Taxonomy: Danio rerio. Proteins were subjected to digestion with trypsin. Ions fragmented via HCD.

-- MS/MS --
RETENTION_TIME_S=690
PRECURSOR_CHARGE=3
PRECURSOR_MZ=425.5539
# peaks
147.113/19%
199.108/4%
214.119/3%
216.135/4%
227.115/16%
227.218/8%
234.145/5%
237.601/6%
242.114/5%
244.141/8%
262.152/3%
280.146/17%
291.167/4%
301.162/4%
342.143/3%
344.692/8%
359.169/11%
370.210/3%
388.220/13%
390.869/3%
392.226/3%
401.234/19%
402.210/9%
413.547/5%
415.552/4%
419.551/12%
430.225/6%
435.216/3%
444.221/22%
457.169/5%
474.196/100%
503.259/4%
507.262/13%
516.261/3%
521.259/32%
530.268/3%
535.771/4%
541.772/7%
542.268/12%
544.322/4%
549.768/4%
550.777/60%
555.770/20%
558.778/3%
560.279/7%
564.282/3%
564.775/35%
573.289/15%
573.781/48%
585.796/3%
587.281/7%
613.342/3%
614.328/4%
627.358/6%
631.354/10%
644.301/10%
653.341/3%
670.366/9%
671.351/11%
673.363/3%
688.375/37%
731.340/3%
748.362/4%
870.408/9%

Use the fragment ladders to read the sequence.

For precursor m/z 425.5539 and charge 3+: neutral mass 1273.640 Da.

Beginning at water plus a proton (19.018), read the y ions from the C-terminus:
y1 147.113: +128.095 = K
y2 234.145: +87.032 = S
y3 291.167: +57.022 = G
y4 388.220: +97.053 = P
y5 544.322: +156.102 = R
y6 631.354: +87.032 = S
y7 688.375: +57.021 = G
Last y -> MH+ (whole peptide): 586.27 = an unread stretch

b series, read from the N-terminus, starting from a proton (1.007):
b2 244.141: +243.134 = a gap consistent with D + K, or R + S
b3 359.169: +115.028 = D
b4 474.196: +115.027 = D
b5 587.281: +113.085 = L/I
b6 644.301: +57.020 = G
b7 731.340: +87.039 = S

Putting the steps together: <243.134>DDLGSRPGSK. This is not a full sequence. Read L as L or I.

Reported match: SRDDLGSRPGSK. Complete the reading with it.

243.134 = SR (calculated 243.133)
The peptide's calculated mass is 1273.637 Da.

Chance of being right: 99%
Fragment matches:
  147.11 y1
  234.15 y2
  291.17 y3
  388.22 y4
  544.32 y5
  631.35 y6
  688.38 y7
  344.69 y7^2
  401.23 y8^2
  516.26 y10^2
  244.14 b2
  359.17 b3
  474.20 b4
  237.60 b4^2
  587.28 b5
  644.30 b6
  731.34 b7
  444.22 b8^2
  521.26 b10^2
  564.78 b11^2
  216.14 y2-H2O
  370.21 y4-H2O
  613.34 y6-H2O
  614.33 y6-NH3
  670.37 y7-H2O
  671.35 y7-NH3
  392.23 y8-H2O^2
  585.80 y11-NH3^2
  227.12 b2-NH3
  342.14 b3-NH3
  457.17 b4-NH3
  870.41 b8-NH3
  435.22 b8-H2O^2
  555.77 b11-H2O^2
  419.55 precursor-H2O^3
  242.11 int(PGS)
  301.16 int(GSR)